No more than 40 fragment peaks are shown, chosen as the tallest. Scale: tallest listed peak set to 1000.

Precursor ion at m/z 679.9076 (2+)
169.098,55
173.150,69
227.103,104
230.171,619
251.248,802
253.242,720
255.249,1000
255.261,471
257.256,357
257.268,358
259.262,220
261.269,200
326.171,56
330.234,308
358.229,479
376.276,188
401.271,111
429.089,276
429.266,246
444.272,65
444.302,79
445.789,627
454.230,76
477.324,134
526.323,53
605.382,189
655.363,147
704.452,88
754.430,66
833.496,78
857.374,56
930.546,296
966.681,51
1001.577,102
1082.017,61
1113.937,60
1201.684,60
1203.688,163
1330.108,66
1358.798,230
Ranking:
- (+229.16)-QAPEVQTK(+229.16) (near certain)
Formula: C54[13C]8H105N13[15N]2O18; Mass error: +2.6 ppm; Intensity explained: 37%; Backbone bonds with an ion: 7 of 7; Peptide ends: one end was not made by the enzyme; Order taken from the database: none
Marked peaks:
| m/z | ion |
|---|---|
| 230.171 | cleaved tag |
| 326.171 | internal PEV |
| 330.234 | a1 |
| 358.229 | b1 |
| 376.276 | y1 |
| 401.271 | a2 |
| 429.266 | b2 |
| 454.230 | internal PEVQ |
| 477.324 | y2 |
| 526.323 | b3 |
| 605.382 | y3 |
| 655.363 | b4 |
| 704.452 | y4 |
| 754.430 | b5 |
| 833.496 | y5 |
| 930.546 | y6 |
| 1001.577 | y7 |
| 1358.798 | parent |

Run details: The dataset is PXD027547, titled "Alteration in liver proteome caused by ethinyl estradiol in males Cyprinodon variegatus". Sample: Cyprinodon variegatus. The sample: run type: fraction series; material: liver; sex: male; TMT mix: 5 ethinyl estradiol 100 ng/L pools and 5 solvent control (DMSO) pools; time: 7 days exposure. The digest was prepared with trypsin. Data were collected on LTQ Orbitrap Elite.